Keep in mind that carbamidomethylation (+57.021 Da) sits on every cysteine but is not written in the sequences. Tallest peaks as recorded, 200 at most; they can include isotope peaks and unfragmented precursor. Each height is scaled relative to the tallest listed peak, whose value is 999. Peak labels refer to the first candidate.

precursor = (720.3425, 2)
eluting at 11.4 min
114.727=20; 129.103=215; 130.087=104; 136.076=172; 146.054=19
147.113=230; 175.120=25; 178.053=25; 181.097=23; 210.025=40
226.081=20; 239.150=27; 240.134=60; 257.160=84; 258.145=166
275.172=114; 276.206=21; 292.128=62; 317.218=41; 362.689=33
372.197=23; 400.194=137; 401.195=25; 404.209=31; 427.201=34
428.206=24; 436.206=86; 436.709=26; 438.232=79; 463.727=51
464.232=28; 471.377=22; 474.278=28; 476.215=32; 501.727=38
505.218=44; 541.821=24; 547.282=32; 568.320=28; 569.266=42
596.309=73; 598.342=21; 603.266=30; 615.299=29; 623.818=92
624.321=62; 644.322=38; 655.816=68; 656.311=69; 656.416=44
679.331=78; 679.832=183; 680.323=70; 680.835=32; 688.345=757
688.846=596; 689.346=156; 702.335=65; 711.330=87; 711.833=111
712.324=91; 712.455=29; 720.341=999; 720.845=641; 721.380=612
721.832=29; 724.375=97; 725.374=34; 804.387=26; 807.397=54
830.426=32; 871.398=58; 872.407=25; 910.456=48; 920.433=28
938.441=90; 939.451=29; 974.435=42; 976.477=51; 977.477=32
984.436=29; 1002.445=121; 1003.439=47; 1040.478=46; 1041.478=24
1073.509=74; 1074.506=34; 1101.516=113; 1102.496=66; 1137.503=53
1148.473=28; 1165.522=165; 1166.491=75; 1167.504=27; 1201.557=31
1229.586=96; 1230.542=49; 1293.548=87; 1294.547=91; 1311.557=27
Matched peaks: y1 = 147.113, y2 = 275.172, y3 = 438.232, y4 = 569.266, y8 = 1040.478, y10^2 = 655.816, b3 = 400.194, b5 = 596.309, b6 = 724.375, b6^2 = 362.689, b7 = 871.398, b7^2 = 436.206, b8 = 1002.445, b8^2 = 501.727, b9 = 1165.522, b10 = 1293.548, y1-18 = 129.103, y1-17 = 130.087, y2-18 = 257.160, y2-17 = 258.145, y10-64^2 = 623.818, b2-18 = 226.081, b7-18^2 = 427.201, b8-64 = 938.441, b8-18 = 984.436, b9-64 = 1101.516, b9-17 = 1148.473, a3 = 372.197, a5 = 568.320, prec-18^2 = 711.330, prec-17^2 = 711.833, prec^2 = 720.341, Y immonium = 136.076, b3 13C = 401.195, b7^2 13C = 436.709, y10-64^2 13C = 624.321, prec^2 13C = 720.845, b6 13C = 725.374, b7 13C = 872.407, b8-64 13C = 939.451, y8 13C = 1041.478, b10 13C = 1294.547
Proposed peptides:
- ENRPVQM[Oxidation]MYQK	99%
Modifications: oxidation on M7
Chemical formula: C60H98N18O19S2
Calculated monoisotopic mass: 1438.6697 Da
Share of listed intensity explained: 52%
Taxon: Danio rerio
Measured neutral mass: 1438.670 Da
Residues whose order the peaks leave open: N2-R3, P4-V5

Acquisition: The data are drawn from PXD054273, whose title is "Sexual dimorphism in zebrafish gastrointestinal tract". Material from Danio rerio was analysed. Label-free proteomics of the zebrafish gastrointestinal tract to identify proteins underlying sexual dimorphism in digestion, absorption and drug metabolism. Conditions of this sample: material: gastrointestinal tract. Proteolysis was carried out with trypsin. Instrument: Q Exactive HF; fragmentation: HCD.